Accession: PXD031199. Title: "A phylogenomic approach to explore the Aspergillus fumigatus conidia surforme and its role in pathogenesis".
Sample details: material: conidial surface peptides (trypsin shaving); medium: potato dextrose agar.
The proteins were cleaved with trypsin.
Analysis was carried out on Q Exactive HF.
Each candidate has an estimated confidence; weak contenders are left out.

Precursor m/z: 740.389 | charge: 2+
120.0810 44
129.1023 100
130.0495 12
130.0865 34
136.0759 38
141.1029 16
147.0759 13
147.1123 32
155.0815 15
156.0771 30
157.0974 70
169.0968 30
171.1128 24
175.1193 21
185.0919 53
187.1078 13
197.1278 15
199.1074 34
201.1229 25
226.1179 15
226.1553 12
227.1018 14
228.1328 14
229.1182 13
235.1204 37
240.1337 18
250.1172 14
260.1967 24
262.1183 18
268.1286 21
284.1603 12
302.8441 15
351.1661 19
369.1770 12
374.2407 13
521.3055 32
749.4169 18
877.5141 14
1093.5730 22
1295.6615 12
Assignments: 147.1123 -> y1 +K, 260.1967 -> y2 +I, 374.2407 -> y3 +N, 521.3055 -> y4 +F, 749.4169 -> y6 +LD, 877.5141 -> y7 +K, 1093.5730 -> y9 +SE, 1295.6615 -> y11 +TT, 185.0919 -> b2 +SP, 129.1023 -> y1-H2O, 130.0865 -> y1-NH3, 268.1286 -> b3-H2O, 369.1770 -> b4-H2O, 157.0974 -> a2, 171.1128 -> internal PT-CO, 199.1074 -> internal PT, 201.1229 -> internal LD-CO, 228.1328 -> internal NI, 229.1182 -> internal LD, 262.1183 -> internal FN, 120.0810 -> immonium F
Best match: SPTTSEKLDFNIK, probability 99%
Calculated mass: 1478.7617 Da
Bond coverage: 8 of 12
Peptide ends: one end was not made by the enzyme
Order not fixed by the main ion series: S1-P2, S5-E6, L8-D9